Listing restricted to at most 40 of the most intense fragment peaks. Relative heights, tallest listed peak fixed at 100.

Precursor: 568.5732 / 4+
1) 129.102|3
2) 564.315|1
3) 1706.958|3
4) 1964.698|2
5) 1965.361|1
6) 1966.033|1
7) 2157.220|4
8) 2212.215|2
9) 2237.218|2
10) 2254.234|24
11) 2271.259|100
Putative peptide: RPIPQWIRMKTGNKIRYN
Confidence: 0.60
Precursor neutral mass: 2270.264 Da
Annotation: 1706.958 (b14); 564.315 (prec-NH3⁴⁺); 2271.259 (prec)

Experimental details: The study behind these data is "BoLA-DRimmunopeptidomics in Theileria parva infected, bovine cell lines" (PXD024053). The sample comes from Bos taurus. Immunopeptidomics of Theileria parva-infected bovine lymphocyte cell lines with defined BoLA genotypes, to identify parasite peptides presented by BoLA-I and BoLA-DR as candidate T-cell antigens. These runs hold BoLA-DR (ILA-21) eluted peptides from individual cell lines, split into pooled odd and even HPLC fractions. Proteolytic digestion was not part of the sample preparation.